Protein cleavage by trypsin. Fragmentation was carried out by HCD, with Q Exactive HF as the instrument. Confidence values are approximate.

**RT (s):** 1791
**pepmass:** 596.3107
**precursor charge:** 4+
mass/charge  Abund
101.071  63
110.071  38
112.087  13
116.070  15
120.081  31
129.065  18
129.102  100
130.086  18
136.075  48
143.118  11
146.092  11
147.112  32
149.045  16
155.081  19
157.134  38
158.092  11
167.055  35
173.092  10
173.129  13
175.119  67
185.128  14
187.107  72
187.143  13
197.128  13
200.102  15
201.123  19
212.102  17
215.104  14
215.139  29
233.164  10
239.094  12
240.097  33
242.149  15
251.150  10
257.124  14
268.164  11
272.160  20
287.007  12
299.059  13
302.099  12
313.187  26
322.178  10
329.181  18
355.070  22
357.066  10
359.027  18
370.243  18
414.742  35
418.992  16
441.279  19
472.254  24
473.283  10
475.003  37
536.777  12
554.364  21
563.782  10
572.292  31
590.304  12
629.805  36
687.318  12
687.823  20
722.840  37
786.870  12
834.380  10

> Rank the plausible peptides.
KIQALQQQADDAEDRAQGLQR
Assignment confidence: near certain
Other possibilities: none

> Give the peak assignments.
101.071 (immonium Q), 112.087 (immonium R-NH3), 158.092 (y1-NH3+), 175.119 (y1+), 257.124 (int AQG), 302.099 (int ADD), 313.187 (int IQA), 370.243 (b3+), 414.742 (y7++), 441.279 (b4+), 472.254 (y8++), 473.283 (y4+), 536.777 (y9++), 554.364 (b5+), 563.782 (y10-NH3++), 572.292 (y10++), 629.805 (y11++), 687.318 (y12++), 687.823 (y12++ 13C), 722.840 (y13++), 786.870 (y14++)

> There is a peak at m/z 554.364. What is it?
m/z 554.364 is assigned as b5+, that is, the first 5 residues (KIQAL), charge 1+.

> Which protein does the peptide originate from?
Tropomyosin alpha-4 chain (Tpm4, Q6IRU2), residues 13 to 33.